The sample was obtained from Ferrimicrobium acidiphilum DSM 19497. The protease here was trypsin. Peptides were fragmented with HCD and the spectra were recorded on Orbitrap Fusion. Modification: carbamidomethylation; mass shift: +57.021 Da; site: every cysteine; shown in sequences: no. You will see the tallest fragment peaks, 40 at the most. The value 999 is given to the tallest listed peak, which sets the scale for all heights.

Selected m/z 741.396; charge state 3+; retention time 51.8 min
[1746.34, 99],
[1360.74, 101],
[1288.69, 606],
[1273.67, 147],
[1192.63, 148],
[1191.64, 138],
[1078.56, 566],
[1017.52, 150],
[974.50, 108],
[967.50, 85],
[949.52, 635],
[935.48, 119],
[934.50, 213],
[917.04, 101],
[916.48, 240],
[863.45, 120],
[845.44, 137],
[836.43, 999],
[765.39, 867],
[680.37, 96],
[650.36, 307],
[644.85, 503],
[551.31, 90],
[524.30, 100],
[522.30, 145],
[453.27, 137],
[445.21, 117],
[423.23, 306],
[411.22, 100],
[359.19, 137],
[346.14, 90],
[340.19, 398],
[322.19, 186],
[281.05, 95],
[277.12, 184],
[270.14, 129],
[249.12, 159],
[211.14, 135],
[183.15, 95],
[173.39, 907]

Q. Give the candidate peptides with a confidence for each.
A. {"FESVLSSLAPLELADQVTFR": "almost certain"}

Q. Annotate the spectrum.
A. {"y(7)": 836.43, "y(6)": 765.39, "y(8)": 949.52, "y(11)": 1288.69, "y(9)": 1078.56, "y(11) 2+": 644.85, "int PLE": 340.19, "y(5)": 650.36, "y(3)": 423.23, "b(9)-H2O": 916.48, "b(9)": 934.50, "y(2)": 322.19, "b(2)": 277.12, "a(2)": 249.12, "b(12)": 1273.67, "y(4)": 522.30, "y(10)": 1191.64, "int SSLA": 359.19, "int PLEL": 453.27, "b(8)-H2O": 845.44, "int PL": 211.14, "b(8)": 863.45, "b(4)-H2O": 445.21, "y(12) 2+": 680.37, "int PL-CO": 183.15, "b(3)-H2O": 346.14}